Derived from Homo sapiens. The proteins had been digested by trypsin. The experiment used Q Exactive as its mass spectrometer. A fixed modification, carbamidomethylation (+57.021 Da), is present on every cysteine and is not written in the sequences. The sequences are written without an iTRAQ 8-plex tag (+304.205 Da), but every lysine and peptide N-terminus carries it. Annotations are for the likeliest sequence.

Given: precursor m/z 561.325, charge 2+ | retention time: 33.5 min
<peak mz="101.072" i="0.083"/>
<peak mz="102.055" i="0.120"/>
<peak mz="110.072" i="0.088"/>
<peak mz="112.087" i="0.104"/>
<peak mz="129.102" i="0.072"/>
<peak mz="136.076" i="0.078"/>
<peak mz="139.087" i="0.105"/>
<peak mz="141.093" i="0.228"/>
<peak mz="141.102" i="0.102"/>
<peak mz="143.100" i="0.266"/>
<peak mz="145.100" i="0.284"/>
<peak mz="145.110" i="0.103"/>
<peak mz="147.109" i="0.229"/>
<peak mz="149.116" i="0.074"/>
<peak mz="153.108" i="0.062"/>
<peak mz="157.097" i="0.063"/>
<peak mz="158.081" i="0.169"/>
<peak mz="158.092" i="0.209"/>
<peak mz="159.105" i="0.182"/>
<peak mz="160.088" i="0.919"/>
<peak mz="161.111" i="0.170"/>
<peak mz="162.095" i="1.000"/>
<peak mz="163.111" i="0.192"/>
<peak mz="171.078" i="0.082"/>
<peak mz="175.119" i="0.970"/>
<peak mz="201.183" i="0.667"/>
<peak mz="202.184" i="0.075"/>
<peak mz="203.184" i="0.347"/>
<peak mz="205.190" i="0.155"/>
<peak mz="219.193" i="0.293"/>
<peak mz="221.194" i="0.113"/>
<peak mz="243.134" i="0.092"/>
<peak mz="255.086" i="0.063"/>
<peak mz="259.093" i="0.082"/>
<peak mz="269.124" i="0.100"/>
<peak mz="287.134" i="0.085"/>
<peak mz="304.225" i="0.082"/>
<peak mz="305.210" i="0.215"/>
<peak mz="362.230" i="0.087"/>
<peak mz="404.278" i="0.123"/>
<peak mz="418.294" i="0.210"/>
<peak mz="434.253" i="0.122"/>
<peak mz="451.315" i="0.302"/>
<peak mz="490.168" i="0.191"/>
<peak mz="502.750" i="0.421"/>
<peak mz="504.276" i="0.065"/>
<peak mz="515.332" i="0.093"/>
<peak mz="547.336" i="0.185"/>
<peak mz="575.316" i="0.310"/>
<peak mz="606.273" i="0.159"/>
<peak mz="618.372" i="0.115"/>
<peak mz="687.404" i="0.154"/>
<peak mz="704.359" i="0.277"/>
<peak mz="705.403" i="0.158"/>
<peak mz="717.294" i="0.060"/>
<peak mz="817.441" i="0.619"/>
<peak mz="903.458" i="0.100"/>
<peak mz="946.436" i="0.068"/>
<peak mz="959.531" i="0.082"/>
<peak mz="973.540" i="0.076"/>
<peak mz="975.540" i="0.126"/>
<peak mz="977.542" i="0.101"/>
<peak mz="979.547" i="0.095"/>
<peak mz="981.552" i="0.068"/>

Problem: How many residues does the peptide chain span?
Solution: It has 7 residues.

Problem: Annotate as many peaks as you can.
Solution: y1 at 175.119, y4 at 504.276, y5 at 575.316, y6 at 704.359, b1 at 418.294, b2 at 547.336, b3 at 618.372, b4 at 705.403, y1-17 at 158.092, y2-17 at 287.134, b4-18 at 687.404, imm. E at 102.055, imm. R-17 at 112.087, tag ion at 305.210

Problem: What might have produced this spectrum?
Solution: LEASIER
Assignment confidence: 90%
Runners-up: none in contention

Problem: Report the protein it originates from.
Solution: Guanine nucleotide-binding protein G(I)/G(S)/G(O) subunit gamma-12 (GNG12, Q9UBI6), residues 23 to 29 (shared; other genes: 1).

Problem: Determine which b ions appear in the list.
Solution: b1, b2, b3 and b4.